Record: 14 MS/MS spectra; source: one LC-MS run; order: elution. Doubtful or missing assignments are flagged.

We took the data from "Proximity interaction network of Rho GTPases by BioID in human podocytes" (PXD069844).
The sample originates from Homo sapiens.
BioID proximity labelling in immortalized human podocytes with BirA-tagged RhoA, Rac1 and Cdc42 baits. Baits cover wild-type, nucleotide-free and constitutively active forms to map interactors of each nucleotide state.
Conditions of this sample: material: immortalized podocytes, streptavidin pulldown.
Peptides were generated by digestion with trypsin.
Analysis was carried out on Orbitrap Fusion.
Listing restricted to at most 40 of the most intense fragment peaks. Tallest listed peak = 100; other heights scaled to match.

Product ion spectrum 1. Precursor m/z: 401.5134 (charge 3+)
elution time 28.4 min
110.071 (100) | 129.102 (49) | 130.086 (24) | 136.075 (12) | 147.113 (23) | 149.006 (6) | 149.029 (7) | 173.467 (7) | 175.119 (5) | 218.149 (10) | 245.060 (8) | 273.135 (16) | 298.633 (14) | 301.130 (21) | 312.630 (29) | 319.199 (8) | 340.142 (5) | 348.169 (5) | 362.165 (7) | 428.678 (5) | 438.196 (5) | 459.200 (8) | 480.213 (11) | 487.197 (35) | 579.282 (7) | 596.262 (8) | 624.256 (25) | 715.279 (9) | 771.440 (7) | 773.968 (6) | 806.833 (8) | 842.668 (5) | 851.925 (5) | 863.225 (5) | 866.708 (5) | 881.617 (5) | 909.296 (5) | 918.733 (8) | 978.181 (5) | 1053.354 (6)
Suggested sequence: HYGEHVC[+58.0055]TAK (confident)
Assigned peaks:
110.071 (100) imm H | 129.102 (49) y1-H2O | 130.086 (24) y1-NH3 | 136.075 (12) imm Y | 147.113 (23) y1 | 149.006 (6) unassigned | 149.029 (7) unassigned | 173.467 (7) unassigned | 175.119 (5) unassigned | 218.149 (10) y2 | 245.060 (8) unassigned | 273.135 (16) a2 | 298.633 (14) unassigned | 301.130 (21) b2 | 312.630 (29) b5^2 | 319.199 (8) y3 | 340.142 (5) b3-H2O | 348.169 (5) unassigned | 362.165 (7) b6^2 | 428.678 (5) unassigned | 438.196 (5) unassigned | 459.200 (8) a4 | 480.213 (11) y4 | 487.197 (35) b4 | 579.282 (7) y5 | 596.262 (8) a5 | 624.256 (25) b5 | 715.279 (9) unassigned | 771.440 (7) unassigned | 773.968 (6) unassigned | 806.833 (8) unassigned | 842.668 (5) unassigned | 851.925 (5) unassigned | 863.225 (5) unassigned | 866.708 (5) unassigned | 881.617 (5) unassigned | 909.296 (5) unassigned | 918.733 (8) unassigned | 978.181 (5) unassigned | 1053.354 (6) unassigned

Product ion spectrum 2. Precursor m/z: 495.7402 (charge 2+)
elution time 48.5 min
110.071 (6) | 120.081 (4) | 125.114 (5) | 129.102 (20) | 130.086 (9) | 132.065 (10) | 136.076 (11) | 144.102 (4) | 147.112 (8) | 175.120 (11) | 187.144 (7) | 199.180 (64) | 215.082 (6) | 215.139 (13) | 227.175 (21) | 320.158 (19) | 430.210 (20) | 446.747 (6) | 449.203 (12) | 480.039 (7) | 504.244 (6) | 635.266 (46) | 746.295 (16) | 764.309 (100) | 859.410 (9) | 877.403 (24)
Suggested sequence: LIGC[+58.0055]PLC[+58.0055]R (probable)
Assigned peaks:
110.071 (6) unassigned | 120.081 (4) unassigned | 125.114 (5) unassigned | 129.102 (20) unassigned | 130.086 (9) unassigned | 132.065 (10) unassigned | 136.076 (11) unassigned | 144.102 (4) unassigned | 147.112 (8) unassigned | 175.120 (11) y1 | 187.144 (7) unassigned | 199.180 (64) a2 | 215.082 (6) unassigned | 215.139 (13) unassigned | 227.175 (21) b2 | 320.158 (19) unassigned | 430.210 (20) unassigned | 446.747 (6) unassigned | 449.203 (12) unassigned | 480.039 (7) unassigned | 504.244 (6) unassigned | 635.266 (46) unassigned | 746.295 (16) unassigned | 764.309 (100) y6 | 859.410 (9) unassigned | 877.403 (24) y7

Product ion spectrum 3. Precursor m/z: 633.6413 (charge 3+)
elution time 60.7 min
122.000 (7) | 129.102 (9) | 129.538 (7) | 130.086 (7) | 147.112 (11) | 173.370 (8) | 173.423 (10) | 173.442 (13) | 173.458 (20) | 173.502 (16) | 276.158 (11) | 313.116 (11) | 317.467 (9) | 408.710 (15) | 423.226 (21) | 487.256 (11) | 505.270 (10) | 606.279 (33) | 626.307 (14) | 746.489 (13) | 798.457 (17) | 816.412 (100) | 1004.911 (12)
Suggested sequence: QPLSEASNQQPLSGGEEK (probable)
Assigned peaks:
122.000 (7) unassigned | 129.102 (9) y1-H2O | 129.538 (7) unassigned | 130.086 (7) y1-NH3 | 147.112 (11) y1 | 173.370 (8) unassigned | 173.423 (10) unassigned | 173.442 (13) unassigned | 173.458 (20) unassigned | 173.502 (16) unassigned | 276.158 (11) y2 | 313.116 (11) unassigned | 317.467 (9) unassigned | 408.710 (15) y8^2 | 423.226 (21) unassigned | 487.256 (11) unassigned | 505.270 (10) unassigned | 606.279 (33) y6 | 626.307 (14) b6 | 746.489 (13) unassigned | 798.457 (17) unassigned | 816.412 (100) y8 | 1004.911 (12) unassigned

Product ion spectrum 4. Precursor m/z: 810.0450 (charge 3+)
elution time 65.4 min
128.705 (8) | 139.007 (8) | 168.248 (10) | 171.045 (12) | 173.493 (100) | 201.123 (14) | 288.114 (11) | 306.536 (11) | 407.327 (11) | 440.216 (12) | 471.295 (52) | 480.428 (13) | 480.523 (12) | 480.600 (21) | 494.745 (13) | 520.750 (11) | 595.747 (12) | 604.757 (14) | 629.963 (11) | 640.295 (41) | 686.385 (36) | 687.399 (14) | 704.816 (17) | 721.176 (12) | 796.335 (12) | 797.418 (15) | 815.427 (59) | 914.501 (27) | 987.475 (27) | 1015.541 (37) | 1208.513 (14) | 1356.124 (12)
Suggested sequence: LRMREELSAAPMDWM[+15.9949]QEYR (unlikely) or LRMREELSAAPM[+15.9949]DWMQEYR (unlikely)
The doubt is over which residue is modified.
Assigned peaks, assuming the first:
128.705 (8) unassigned | 139.007 (8) unassigned | 168.248 (10) unassigned | 171.045 (12) unassigned | 173.493 (100) unassigned | 201.123 (14) b3^2 | 288.114 (11) unassigned | 306.536 (11) unassigned | 407.327 (11) unassigned | 440.216 (12) unassigned | 471.295 (52) unassigned | 480.428 (13) unassigned | 480.523 (12) unassigned | 480.600 (21) unassigned | 494.745 (13) unassigned | 520.750 (11) unassigned | 595.747 (12) unassigned | 604.757 (14) unassigned | 629.963 (11) unassigned | 640.295 (41) unassigned | 686.385 (36) b5 | 687.399 (14) unassigned | 704.816 (17) unassigned | 721.176 (12) unassigned | 796.335 (12) unassigned | 797.418 (15) b6-H2O | 815.427 (59) b6 | 914.501 (27) unassigned | 987.475 (27) unassigned | 1015.541 (37) b8 | 1208.513 (14) unassigned | 1356.124 (12) unassigned

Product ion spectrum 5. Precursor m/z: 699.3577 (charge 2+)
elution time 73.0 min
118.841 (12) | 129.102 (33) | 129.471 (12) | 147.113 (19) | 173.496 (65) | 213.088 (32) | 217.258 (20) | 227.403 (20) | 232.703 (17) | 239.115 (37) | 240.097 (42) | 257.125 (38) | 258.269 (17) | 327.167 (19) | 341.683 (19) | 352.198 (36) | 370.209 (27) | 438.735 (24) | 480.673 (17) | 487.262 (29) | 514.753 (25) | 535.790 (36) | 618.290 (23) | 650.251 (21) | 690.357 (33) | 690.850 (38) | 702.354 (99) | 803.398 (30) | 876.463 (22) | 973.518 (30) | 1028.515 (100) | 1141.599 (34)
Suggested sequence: QQLPQTPPSC[+58.0055]LK (probable)
Assigned peaks:
118.841 (12) unassigned | 129.102 (33) y1-H2O | 129.471 (12) unassigned | 147.113 (19) y1 | 173.496 (65) unassigned | 213.088 (32) unassigned | 217.258 (20) unassigned | 227.403 (20) unassigned | 232.703 (17) unassigned | 239.115 (37) b2-H2O | 240.097 (42) b2-NH3 | 257.125 (38) b2 | 258.269 (17) unassigned | 327.167 (19) int PQT | 341.683 (19) unassigned | 352.198 (36) b3-H2O | 370.209 (27) b3 | 438.735 (24) unassigned | 480.673 (17) unassigned | 487.262 (29) unassigned | 514.753 (25) y9^2 | 535.790 (36) unassigned | 618.290 (23) unassigned | 650.251 (21) unassigned | 690.357 (33) parent-H2O^2 | 690.850 (38) parent-NH3^2 | 702.354 (99) y6 | 803.398 (30) y7 | 876.463 (22) unassigned | 973.518 (30) unassigned | 1028.515 (100) y9 | 1141.599 (34) y10

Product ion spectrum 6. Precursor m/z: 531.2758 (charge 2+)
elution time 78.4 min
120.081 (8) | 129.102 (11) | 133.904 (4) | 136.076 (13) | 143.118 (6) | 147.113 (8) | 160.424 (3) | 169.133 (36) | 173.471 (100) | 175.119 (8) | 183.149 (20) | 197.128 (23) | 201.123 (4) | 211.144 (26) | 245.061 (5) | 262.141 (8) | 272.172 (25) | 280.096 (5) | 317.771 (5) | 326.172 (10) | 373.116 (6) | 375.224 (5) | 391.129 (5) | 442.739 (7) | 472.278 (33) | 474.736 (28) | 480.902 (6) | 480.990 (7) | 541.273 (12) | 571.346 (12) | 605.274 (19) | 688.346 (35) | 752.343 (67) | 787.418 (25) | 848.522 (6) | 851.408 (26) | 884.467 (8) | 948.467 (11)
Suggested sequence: LPVFGM[+15.9949]EPR (confident)
Assigned peaks:
120.081 (8) imm F | 129.102 (11) unassigned | 133.904 (4) unassigned | 136.076 (13) unassigned | 143.118 (6) unassigned | 147.113 (8) unassigned | 160.424 (3) unassigned | 169.133 (36) unassigned | 173.471 (100) unassigned | 175.119 (8) y1 | 183.149 (20) a2 | 197.128 (23) unassigned | 201.123 (4) unassigned | 211.144 (26) b2 | 245.061 (5) unassigned | 262.141 (8) unassigned | 272.172 (25) y2 | 280.096 (5) unassigned | 317.771 (5) unassigned | 326.172 (10) unassigned | 373.116 (6) unassigned | 375.224 (5) unassigned | 391.129 (5) unassigned | 442.739 (7) y8-CH4SO^2 | 472.278 (33) unassigned | 474.736 (28) y8^2 | 480.902 (6) unassigned | 480.990 (7) unassigned | 541.273 (12) y5-CH4SO | 571.346 (12) unassigned | 605.274 (19) y5 | 688.346 (35) y6-CH4SO | 752.343 (67) y6 | 787.418 (25) unassigned | 848.522 (6) unassigned | 851.408 (26) y7 | 884.467 (8) y8-CH4SO | 948.467 (11) y8

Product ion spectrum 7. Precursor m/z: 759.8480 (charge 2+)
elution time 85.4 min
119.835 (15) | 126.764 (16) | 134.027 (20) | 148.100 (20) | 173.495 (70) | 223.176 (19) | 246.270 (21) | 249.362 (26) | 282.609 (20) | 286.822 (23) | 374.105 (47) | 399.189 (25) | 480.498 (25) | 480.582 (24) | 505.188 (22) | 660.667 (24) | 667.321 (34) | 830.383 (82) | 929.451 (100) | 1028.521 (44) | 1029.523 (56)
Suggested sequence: ETC[+58.0055]VVVYTGYGNR (probable)
Assigned peaks:
119.835 (15) unassigned | 126.764 (16) unassigned | 134.027 (20) unassigned | 148.100 (20) unassigned | 173.495 (70) unassigned | 223.176 (19) unassigned | 246.270 (21) unassigned | 249.362 (26) unassigned | 282.609 (20) unassigned | 286.822 (23) unassigned | 374.105 (47) b3-H2O | 399.189 (25) unassigned | 480.498 (25) unassigned | 480.582 (24) unassigned | 505.188 (22) unassigned | 660.667 (24) unassigned | 667.321 (34) y6 | 830.383 (82) y7 | 929.451 (100) y8 | 1028.521 (44) y9 | 1029.523 (56) y9 M+1

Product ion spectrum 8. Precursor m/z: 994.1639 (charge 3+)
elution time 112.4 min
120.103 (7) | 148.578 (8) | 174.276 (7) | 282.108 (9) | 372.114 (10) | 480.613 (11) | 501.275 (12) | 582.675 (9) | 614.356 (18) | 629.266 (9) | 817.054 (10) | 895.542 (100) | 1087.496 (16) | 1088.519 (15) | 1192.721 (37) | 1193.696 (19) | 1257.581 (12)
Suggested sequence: KTQEQDEEVGLGTEEDPSLPALLTQPR (possible)
Assigned peaks:
120.103 (7) unassigned | 148.578 (8) unassigned | 174.276 (7) unassigned | 282.108 (9) unassigned | 372.114 (10) unassigned | 480.613 (11) unassigned | 501.275 (12) y4 | 582.675 (9) unassigned | 614.356 (18) y5 | 629.266 (9) unassigned | 817.054 (10) unassigned | 895.542 (100) y8 | 1087.496 (16) b9 | 1088.519 (15) unassigned | 1192.721 (37) y11 | 1193.696 (19) unassigned | 1257.581 (12) b11

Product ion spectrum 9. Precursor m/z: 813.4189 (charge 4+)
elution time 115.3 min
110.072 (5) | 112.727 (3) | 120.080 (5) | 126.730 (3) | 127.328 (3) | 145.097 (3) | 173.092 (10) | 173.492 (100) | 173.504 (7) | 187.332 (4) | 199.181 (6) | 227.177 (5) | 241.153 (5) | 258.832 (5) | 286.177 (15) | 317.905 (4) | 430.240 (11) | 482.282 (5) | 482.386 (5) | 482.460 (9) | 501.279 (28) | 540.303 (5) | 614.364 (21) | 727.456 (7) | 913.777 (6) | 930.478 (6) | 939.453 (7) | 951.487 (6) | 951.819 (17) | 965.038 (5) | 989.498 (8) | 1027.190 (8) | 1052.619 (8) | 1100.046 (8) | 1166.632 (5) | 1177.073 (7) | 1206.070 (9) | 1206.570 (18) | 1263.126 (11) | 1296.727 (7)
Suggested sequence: TALILGGDRM[+15.9949]EDQFAALHENPDIIIATPGR (probable)
Assigned peaks:
110.072 (5) imm H | 112.727 (3) unassigned | 120.080 (5) imm F | 126.730 (3) unassigned | 127.328 (3) unassigned | 145.097 (3) a2 | 173.092 (10) b2 | 173.492 (100) unassigned | 173.504 (7) unassigned | 187.332 (4) unassigned | 199.181 (6) unassigned | 227.177 (5) unassigned | 241.153 (5) unassigned | 258.832 (5) unassigned | 286.177 (15) b3 | 317.905 (4) unassigned | 430.240 (11) y4 | 482.282 (5) unassigned | 482.386 (5) unassigned | 482.460 (9) unassigned | 501.279 (28) y5 | 540.303 (5) unassigned | 614.364 (21) y6 | 727.456 (7) y7 | 913.777 (6) y25^3 | 930.478 (6) unassigned | 939.453 (7) unassigned | 951.487 (6) y26^3 | 951.819 (17) y26^3 M+1 | 965.038 (5) unassigned | 989.498 (8) unassigned | 1027.190 (8) unassigned | 1052.619 (8) y10 | 1100.046 (8) b20^2 | 1166.632 (5) y11 | 1177.073 (7) unassigned | 1206.070 (9) b22^2 | 1206.570 (18) b22^2 M+1 | 1263.126 (11) unassigned | 1296.727 (7) unassigned

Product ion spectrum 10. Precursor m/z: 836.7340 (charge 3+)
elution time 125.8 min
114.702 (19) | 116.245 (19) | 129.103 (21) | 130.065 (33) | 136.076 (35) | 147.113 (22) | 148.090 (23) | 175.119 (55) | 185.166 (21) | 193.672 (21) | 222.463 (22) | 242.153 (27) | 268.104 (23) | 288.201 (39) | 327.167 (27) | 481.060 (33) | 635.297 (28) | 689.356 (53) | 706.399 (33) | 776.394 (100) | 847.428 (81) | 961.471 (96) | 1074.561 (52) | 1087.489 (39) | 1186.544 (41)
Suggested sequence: VDLQHLC[+58.0055]GYVTM[+15.9949]LNASSQLADR (probable)
Assigned peaks:
114.702 (19) unassigned | 116.245 (19) unassigned | 129.103 (21) unassigned | 130.065 (33) unassigned | 136.076 (35) imm Y | 147.113 (22) unassigned | 148.090 (23) unassigned | 175.119 (55) y1 | 185.166 (21) unassigned | 193.672 (21) unassigned | 222.463 (22) unassigned | 242.153 (27) unassigned | 268.104 (23) unassigned | 288.201 (39) unassigned | 327.167 (27) unassigned | 481.060 (33) unassigned | 635.297 (28) b11-H2O^2 | 689.356 (53) y6 | 706.399 (33) b6 | 776.394 (100) y7 | 847.428 (81) y8 | 961.471 (96) y9 | 1074.561 (52) y10 | 1087.489 (39) b9 | 1186.544 (41) b10

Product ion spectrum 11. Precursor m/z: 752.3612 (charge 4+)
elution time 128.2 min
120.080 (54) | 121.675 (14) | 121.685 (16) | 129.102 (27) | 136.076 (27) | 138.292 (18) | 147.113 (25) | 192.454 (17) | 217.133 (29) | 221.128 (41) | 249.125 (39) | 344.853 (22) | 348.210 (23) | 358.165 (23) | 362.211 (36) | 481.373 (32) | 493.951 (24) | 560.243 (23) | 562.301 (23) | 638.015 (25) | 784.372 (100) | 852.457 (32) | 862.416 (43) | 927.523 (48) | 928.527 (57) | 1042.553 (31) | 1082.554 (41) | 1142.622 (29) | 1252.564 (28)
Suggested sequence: VPLHYLETELEDPFAFNEEDDDLKK (probable)
Assigned peaks:
120.080 (54) imm F | 121.675 (14) unassigned | 121.685 (16) unassigned | 129.102 (27) y1-H2O | 136.076 (27) imm Y | 138.292 (18) unassigned | 147.113 (25) y1 | 192.454 (17) unassigned | 217.133 (29) unassigned | 221.128 (41) unassigned | 249.125 (39) unassigned | 344.853 (22) unassigned | 348.210 (23) unassigned | 358.165 (23) unassigned | 362.211 (36) b6^2 | 481.373 (32) unassigned | 493.951 (24) unassigned | 560.243 (23) unassigned | 562.301 (23) unassigned | 638.015 (25) unassigned | 784.372 (100) y13^2 | 852.457 (32) b7 | 862.416 (43) y7 | 927.523 (48) unassigned | 928.527 (57) unassigned | 1042.553 (31) unassigned | 1082.554 (41) b9 | 1142.622 (29) unassigned | 1252.564 (28) y10

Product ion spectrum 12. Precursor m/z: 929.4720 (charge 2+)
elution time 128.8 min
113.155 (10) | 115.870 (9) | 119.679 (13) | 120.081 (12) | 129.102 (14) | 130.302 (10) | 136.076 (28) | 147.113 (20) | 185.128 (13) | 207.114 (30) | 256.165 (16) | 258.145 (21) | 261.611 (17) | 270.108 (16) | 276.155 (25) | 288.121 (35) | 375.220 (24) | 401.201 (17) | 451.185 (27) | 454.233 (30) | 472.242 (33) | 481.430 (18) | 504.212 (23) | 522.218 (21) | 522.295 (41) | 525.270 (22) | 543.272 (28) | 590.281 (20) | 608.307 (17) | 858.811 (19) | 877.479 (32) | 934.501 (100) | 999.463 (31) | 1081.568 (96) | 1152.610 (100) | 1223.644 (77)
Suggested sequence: AYSEALAAFGNGALFVEK (confident)
Assigned peaks:
113.155 (10) unassigned | 115.870 (9) unassigned | 119.679 (13) unassigned | 120.081 (12) imm F | 129.102 (14) y1-H2O | 130.302 (10) unassigned | 136.076 (28) imm Y | 147.113 (20) y1 | 185.128 (13) int AL | 207.114 (30) a2 | 256.165 (16) int ALA | 258.145 (21) y2-H2O | 261.611 (17) unassigned | 270.108 (16) int SEA-H2O | 276.155 (25) y2 | 288.121 (35) int SEA | 375.220 (24) y3 | 401.201 (17) int SEAL | 451.185 (27) b4 | 454.233 (30) unassigned | 472.242 (33) unassigned | 481.430 (18) unassigned | 504.212 (23) b5-H2O | 522.218 (21) b5 | 522.295 (41) y4 | 525.270 (22) unassigned | 543.272 (28) unassigned | 590.281 (20) unassigned | 608.307 (17) unassigned | 858.811 (19) unassigned | 877.479 (32) y8 | 934.501 (100) y9 | 999.463 (31) unassigned | 1081.568 (96) y10 | 1152.610 (100) y11 | 1223.644 (77) y12

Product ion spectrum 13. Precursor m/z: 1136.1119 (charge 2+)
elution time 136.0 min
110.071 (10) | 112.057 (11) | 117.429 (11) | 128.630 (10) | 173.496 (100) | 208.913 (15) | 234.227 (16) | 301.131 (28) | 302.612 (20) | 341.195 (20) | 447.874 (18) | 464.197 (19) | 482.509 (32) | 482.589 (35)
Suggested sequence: YHYELLNYIDLPVLAIHGK (possible)
Assigned peaks:
110.071 (10) imm H | 112.057 (11) unassigned | 117.429 (11) unassigned | 128.630 (10) unassigned | 173.496 (100) unassigned | 208.913 (15) unassigned | 234.227 (16) unassigned | 301.131 (28) b2 | 302.612 (20) unassigned | 341.195 (20) y3 | 447.874 (18) unassigned | 464.197 (19) b3 | 482.509 (32) unassigned | 482.589 (35) unassigned

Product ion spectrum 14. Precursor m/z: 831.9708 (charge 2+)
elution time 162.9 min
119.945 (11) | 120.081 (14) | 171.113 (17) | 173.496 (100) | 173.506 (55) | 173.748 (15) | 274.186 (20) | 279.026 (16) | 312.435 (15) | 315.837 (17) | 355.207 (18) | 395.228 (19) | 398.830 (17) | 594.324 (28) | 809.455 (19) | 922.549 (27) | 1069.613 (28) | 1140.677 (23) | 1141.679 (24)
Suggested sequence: [-17.0265]-QLGLQAFLQNLVAHK (probable)
Assigned peaks:
119.945 (11) unassigned | 120.081 (14) imm F | 171.113 (17) unassigned | 173.496 (100) unassigned | 173.506 (55) unassigned | 173.748 (15) unassigned | 274.186 (20) unassigned | 279.026 (16) unassigned | 312.435 (15) unassigned | 315.837 (17) unassigned | 355.207 (18) y3 | 395.228 (19) b4 | 398.830 (17) unassigned | 594.324 (28) b6 | 809.455 (19) y7 | 922.549 (27) y8 | 1069.613 (28) y9 | 1140.677 (23) unassigned | 1141.679 (24) unassigned